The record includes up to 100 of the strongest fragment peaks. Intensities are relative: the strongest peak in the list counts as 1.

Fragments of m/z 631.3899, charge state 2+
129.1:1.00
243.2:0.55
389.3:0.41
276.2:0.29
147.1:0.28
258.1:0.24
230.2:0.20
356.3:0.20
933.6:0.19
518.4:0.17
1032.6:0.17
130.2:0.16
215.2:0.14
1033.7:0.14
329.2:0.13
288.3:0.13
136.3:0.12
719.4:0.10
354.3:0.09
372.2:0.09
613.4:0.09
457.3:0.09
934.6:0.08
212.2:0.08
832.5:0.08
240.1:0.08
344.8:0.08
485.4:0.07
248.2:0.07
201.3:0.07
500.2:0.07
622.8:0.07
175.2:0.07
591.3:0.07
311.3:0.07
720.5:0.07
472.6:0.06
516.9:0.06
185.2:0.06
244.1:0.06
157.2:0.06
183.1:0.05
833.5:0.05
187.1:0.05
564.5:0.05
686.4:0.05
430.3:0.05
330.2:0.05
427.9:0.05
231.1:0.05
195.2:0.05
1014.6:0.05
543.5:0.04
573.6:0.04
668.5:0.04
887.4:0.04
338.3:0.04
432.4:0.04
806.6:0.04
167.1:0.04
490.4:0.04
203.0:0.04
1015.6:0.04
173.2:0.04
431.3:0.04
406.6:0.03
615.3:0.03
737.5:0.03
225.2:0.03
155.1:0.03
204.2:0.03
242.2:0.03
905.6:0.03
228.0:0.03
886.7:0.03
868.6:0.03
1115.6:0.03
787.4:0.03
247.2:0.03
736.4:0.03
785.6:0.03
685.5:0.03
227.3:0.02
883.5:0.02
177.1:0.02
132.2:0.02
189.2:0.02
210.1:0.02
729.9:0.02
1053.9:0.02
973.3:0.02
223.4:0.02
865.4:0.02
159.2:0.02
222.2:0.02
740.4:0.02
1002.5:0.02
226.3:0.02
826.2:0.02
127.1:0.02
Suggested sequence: TKVTIKETLTK (confidence 99%)
PTMs: none
Chemical formula: C56H104N14O18
Monoisotopic mass: 1260.7653 Da
Backbone bonds with an ion: 7 of 10
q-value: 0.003
Order not shown by the fragments: T1-K2, E7-L9
Ions assigned: y1-H2O+ = 129.1 | y1+ = 147.1 | b2-H2O+ = 212.2 | b2+ = 230.2 | y2+ = 248.2 | b3-H2O+ = 311.3 | b3+ = 329.2 | b4+ = 430.3 | y5+ = 591.3 | y6+ = 719.4 | y7+ = 832.5 | y7+ isotope = 833.5 | b8-H2O+ = 883.5 | y8+ = 933.6 | y8+ isotope = 934.6 | y9+ = 1032.6 | y9+ isotope = 1033.7 | b10+ = 1115.6

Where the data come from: Organism: Flavobacterium sp. 316. Cultures in Minimal A medium (glucose) with 1.4 mM or 50 µM KH2PO4, harvested mid-exponential (~18 h); tryptic peptides, nanoLC reversed phase C18 (PepMap), Orbitrap Fusion, HCD with ion trap MS2, label-free quantification (MaxQuant). Conditions of this sample: strain: DSM2064 (UW101); treatment: phosphate replete; dose: 1.4 mM KH2PO4; medium: Minimal A medium with glucose. Peptides were generated by digestion with trypsin. The measurements were made on Orbitrap Fusion ETD. Fragment tolerance: 0.5 m/z.